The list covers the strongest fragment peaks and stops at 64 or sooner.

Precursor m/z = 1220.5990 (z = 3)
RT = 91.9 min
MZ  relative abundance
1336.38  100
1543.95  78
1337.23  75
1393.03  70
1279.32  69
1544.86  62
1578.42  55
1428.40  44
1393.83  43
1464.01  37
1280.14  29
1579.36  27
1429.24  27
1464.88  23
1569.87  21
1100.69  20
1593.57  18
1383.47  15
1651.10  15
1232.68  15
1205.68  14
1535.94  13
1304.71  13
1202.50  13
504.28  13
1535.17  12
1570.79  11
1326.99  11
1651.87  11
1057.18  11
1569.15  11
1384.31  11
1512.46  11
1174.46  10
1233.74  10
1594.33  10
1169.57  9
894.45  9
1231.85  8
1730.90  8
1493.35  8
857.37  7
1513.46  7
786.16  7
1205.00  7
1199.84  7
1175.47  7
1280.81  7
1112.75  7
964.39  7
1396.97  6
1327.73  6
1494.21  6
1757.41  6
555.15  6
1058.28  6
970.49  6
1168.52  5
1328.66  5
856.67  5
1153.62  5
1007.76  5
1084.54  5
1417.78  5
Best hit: SISADVC[+57.0215]AAINPLFSSVHDEQNAPQLGYGIPIM[+15.9949]K selected as M+1 (confidence 75%) / SISADVC[+57.0215]AAINPLFSSVHDEQ[+0.9840]NAPQLGYGIPIM[+15.9949]K (confidence 5%)
Measured neutral mass: 3658.775 Da (M+1 peak)
Ion assignments for the leading candidate: 504.28 [y4], 894.45 [y8], 1007.76 [y9], 1232.68 [y11], 1417.78 [y13], 964.39 [y17²⁺], 1057.18 [y19²⁺], 1100.69 [y20²⁺], 1174.46 [y21²⁺], 1279.32 [y23²⁺], 1336.38 [y24²⁺], 1393.03 [y25²⁺], 1428.40 [y26²⁺], 1464.01 [y27²⁺], 1543.95 [y28²⁺], 1593.57 [y29²⁺], 1651.10 [y30²⁺], 1153.62 [y32³⁺], 1326.99 [b25²⁺], 1383.47 [b26²⁺], 1493.35 [b28²⁺], 1578.42 [b30²⁺], 555.15 [b6-H2O], 857.37 [b9-H2O], 1084.54 [b11-H2O], 1112.75 [b21-H2O²⁺], 1169.57 [b22-H2O²⁺], 1205.00 [b23-H2O²⁺], 1233.74 [y11+i]

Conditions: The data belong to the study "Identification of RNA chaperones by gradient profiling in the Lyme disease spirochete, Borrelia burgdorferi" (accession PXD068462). The material is from Borreliella burgdorferi. Cell lysate separated on 10-40% glycerol gradient into 20 fractions; filter-aided SDS/urea digestion with trypsin, C18 desalting; nanoAcquity BEH C18 nanoLC, LTQ Orbitrap Velos, top-10 data-dependent CID, label-free. The sample: run type: fraction series; strain: B31-5A4; material: cell lysate; medium: BSK-II medium; extract: glycerol gradient 10-40% fraction; fraction: fraction 5. Cleavage enzyme: trypsin. Fragmentation: CID; instrument: LTQ Orbitrap Velos. MS2 resolution: low (0.5 m/z tolerance).